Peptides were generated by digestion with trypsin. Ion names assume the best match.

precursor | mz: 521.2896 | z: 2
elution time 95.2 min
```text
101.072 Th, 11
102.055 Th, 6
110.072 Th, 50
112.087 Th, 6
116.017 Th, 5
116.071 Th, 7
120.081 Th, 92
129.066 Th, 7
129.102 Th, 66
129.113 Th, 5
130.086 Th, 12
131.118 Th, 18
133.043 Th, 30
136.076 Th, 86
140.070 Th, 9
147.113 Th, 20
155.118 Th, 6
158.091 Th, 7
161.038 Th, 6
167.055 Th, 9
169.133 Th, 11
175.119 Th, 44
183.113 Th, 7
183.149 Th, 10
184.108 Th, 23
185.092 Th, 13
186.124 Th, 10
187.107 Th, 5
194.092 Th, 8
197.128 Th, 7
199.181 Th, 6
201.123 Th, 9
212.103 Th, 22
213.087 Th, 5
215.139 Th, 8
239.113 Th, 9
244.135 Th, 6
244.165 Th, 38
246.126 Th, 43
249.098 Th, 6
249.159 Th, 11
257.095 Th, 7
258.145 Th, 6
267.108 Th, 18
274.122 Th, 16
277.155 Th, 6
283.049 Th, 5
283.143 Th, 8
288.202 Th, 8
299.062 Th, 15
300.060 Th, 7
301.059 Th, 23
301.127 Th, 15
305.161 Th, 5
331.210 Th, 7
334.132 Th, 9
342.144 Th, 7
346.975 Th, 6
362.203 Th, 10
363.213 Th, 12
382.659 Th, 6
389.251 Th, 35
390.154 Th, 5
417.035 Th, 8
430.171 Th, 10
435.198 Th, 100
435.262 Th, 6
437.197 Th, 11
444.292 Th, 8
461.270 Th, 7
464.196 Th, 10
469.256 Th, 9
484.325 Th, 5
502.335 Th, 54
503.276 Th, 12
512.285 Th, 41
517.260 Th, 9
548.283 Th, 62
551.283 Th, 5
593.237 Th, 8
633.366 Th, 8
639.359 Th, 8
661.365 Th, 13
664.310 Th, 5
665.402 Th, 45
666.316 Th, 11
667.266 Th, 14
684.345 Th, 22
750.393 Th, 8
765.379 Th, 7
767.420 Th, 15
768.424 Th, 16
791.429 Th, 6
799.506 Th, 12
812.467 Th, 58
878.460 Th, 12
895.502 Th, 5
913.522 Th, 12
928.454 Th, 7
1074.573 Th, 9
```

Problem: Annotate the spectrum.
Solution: {"a1": 101.072, "immonium R-NH3": 112.087, "immonium F": 120.081, "immonium R": 129.113, "immonium Y": 136.076, "y1-NH3": 158.091, "y1": 175.119, "b2-H2O": 212.103, "b2-NH3": 213.087, "y2": 288.202, "y3": 389.251, "y4-H2O": 484.325, "y4": 502.335, "precursor-H2O^2+": 512.285, "y5": 665.402, "y6": 812.467, "y7-H2O": 895.502, "y7": 913.522}

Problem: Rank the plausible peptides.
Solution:
- QTFYLTLR (very strong)
Looks chimeric with: RYDLLC[Carbamidomethyl]LYYHEPVSSDKVSQK [z=5] - y1 147.113, y3 362.203, b3 435.198, y4 461.270, b4 548.283, b5 661.365, y7 791.429, y8 878.460